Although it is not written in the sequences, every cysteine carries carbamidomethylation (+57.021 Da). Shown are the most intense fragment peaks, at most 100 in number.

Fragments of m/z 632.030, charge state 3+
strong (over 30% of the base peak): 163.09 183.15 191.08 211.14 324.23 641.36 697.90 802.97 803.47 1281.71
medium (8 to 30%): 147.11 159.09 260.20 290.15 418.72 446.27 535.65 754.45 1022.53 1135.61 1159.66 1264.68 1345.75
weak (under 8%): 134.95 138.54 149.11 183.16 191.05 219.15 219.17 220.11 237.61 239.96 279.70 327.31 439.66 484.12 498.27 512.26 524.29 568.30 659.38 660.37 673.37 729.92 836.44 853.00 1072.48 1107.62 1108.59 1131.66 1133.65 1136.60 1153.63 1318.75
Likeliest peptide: [Carbamyl]-FVPLLPGNRSPNLWLK, very high
PTMs: carbamylation on the N-terminus | Share of listed intensity explained: 81% | From protein: DNA-dependent protein kinase catalytic subunit (PRKDC, P78527) | Location: 1194-1209 | Species: Homo sapiens | Precursor neutral mass: 1893.068 Da | Order not fixed by the main ion series: P6-L13
Marked peaks: y1 (147.11) | immonium W (159.09) | a1 (163.09) | int(PL-CO) (183.15) | b1 (191.08) | int(PL) (211.14) | y2 (260.20) | b2 (290.15) | int(PLL) (324.23) | y3 (446.27) | y14+++ (535.65) | y11++ (641.36) | y12++ (697.90) | y13++ (754.45) | y14++ (802.97) | y14++ 13C (803.47) | y11-NH3 (1264.68) | y11 (1281.71)

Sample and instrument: Sample source (organism): Homo sapiens. Sample details: strain: U2OS; treatment: hydroxyurea; time: 2 h; extract: His10-SUMO-2 conjugate purification (denaturing). Digestion protease: trypsin. Fragmentation | HCD.